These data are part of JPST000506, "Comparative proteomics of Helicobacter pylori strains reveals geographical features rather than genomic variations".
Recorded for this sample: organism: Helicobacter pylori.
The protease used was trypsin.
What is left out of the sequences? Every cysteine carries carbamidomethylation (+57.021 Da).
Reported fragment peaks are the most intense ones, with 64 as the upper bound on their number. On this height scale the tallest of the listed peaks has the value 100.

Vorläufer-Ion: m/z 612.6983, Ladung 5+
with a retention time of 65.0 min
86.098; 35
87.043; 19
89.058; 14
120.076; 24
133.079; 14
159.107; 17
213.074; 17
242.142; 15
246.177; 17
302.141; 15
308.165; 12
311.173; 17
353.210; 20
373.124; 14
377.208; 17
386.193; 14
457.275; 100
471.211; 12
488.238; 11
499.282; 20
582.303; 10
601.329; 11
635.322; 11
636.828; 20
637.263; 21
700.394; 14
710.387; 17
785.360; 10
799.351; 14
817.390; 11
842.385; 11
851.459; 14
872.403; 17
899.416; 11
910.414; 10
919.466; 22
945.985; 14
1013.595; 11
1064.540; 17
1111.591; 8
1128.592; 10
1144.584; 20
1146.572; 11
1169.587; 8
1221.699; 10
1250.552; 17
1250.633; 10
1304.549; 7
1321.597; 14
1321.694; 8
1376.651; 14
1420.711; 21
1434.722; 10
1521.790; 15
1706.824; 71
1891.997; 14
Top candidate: SVDMGFFSGIQLAGETFQSTLRDDPNVK
Confidence: 0.90
Calculated mass: 3058.4706 Da; Mass error: -5.1 ppm; Intensity explained: 28%; Backbone bonds with an ion: 7 of 27; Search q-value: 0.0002; Observed mass: 3058.455 Da; Order not shown by the fragments: S1-F6, F7-Q11, L12-A13, G14-F17, S19-D24, P25-N26, V27-K28
Identified fragments:
- y2, 246.18
- y4, 457.28
- y11++, 636.83
- b6, 637.26
- y17++, 945.99
- y10, 1144.58
- y15, 1706.82